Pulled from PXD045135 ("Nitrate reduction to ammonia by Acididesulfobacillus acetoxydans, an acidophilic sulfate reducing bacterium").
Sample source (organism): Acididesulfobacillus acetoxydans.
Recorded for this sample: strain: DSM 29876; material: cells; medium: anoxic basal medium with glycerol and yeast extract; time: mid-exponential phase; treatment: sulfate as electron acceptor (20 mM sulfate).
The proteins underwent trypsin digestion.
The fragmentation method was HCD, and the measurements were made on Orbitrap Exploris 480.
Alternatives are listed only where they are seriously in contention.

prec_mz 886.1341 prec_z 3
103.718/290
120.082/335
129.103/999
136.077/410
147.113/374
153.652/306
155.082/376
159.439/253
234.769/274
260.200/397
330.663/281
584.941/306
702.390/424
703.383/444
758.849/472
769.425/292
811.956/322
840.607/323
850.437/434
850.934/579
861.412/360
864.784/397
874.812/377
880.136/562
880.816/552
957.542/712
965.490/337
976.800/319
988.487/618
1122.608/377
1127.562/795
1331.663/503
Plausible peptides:
1. M(ox)KIVDVLAAPGLTGFYFDDQQAIK | 60%
Precursor neutral mass: 2655.380 Da
Annotation: 120.082 immonium F; 129.103 y1-H2O; 136.077 immonium Y; 147.113 y1; 260.200 y2; 702.390 b6; 850.437 y15 2+; 850.934 y15 2+ iso1; 880.136 p-H2O 3+; 957.542 b9; 1127.562 y9